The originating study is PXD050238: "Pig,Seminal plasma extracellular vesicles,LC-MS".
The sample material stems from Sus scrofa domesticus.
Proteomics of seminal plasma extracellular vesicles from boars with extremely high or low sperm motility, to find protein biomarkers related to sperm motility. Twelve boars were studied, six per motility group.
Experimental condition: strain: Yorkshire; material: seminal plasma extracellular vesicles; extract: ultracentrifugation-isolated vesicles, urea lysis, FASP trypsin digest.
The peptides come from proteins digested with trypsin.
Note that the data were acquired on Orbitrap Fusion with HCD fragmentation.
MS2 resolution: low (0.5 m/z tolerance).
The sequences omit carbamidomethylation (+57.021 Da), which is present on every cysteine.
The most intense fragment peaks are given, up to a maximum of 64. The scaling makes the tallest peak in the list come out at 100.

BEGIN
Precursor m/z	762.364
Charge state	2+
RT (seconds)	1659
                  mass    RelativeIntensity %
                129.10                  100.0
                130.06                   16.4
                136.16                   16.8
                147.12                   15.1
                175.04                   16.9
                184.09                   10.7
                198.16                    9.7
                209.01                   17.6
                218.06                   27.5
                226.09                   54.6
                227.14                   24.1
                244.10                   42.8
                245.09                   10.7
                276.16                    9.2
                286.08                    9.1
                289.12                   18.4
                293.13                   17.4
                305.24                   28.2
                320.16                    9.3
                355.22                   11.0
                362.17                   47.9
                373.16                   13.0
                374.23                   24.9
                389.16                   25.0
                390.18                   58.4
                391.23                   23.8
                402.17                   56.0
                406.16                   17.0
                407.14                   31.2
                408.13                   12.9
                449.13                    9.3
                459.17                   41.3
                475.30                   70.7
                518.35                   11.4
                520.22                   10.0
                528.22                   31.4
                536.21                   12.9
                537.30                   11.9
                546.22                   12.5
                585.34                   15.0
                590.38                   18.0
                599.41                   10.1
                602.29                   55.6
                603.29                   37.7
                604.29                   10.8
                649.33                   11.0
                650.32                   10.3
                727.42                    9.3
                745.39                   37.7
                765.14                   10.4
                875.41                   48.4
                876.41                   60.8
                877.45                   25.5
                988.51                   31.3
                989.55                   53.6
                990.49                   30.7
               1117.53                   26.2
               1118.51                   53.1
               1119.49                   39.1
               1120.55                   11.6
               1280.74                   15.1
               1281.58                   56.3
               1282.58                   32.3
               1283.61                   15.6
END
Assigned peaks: y1 +R 175.04 | y2 +T 276.16 | y3 +N 390.18 | y5 +PD 602.29 | y7 +LC 875.41 | y8 +L 988.51 | y9 +E 1117.53 | b2 +DK 244.10 | b3 +Y 407.14 | b4 +E 536.21 | b5 +L 649.33 | y5-NH3 585.34 | b2-H2O 226.09 | b3-H2O 389.16 | b4-H2O 518.35 | b6-NH3 745.39 | immonium Y 136.16
Candidate peptides:
#1 DKYELLCPDNTR	99%
Chemical formula: C64H102N18O23S; Calculated monoisotopic mass: 1522.7086 Da; Bond coverage: 8 of 11; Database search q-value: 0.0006; Neutral mass: 1522.713 Da; Order taken from the database: D1-K2, L6-C7, P8-D9